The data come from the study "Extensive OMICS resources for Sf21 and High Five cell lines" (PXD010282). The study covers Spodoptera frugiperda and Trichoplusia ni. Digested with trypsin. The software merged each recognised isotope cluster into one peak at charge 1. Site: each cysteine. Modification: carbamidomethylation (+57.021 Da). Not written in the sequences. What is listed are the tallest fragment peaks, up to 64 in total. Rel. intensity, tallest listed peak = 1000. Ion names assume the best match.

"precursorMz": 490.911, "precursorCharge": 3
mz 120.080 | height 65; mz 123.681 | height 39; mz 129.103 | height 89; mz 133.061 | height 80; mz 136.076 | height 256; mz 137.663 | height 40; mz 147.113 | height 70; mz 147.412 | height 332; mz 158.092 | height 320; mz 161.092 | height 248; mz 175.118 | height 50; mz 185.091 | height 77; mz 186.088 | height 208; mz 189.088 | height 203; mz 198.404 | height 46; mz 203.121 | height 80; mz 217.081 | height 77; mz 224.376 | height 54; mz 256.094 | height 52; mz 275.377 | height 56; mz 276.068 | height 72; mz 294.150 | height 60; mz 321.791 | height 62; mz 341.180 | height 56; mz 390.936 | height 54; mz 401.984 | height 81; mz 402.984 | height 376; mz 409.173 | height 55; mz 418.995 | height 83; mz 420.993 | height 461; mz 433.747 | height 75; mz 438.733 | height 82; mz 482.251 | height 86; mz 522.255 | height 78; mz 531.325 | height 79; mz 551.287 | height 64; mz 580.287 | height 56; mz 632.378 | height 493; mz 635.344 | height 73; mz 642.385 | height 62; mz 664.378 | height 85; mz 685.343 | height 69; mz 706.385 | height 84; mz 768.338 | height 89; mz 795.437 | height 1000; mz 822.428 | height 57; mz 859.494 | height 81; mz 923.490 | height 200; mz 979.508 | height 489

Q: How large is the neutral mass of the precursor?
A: Computed: 1469.711 Da. Method: (m/z − 1.00728) × 3.

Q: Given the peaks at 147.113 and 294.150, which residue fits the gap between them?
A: The gap equals 147.037 and corresponds to methionine (M) with oxidation, which has a residue mass of 147.035.

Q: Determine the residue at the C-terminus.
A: K, lysine.

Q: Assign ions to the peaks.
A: 129.103 is y1-H2O, 147.113 is y1, 161.092 is a2, 189.088 is b2, 294.150 is y2, 551.287 is y4, 580.287 is b11-H2O 2+, 664.378 is y5, 685.343 is y12 2+, 859.494 is y8-CH4SO, 923.490 is y8

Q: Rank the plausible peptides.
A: TSEMVTSAIKEM[Oxidation]K
Probability: 99%
Other candidates: none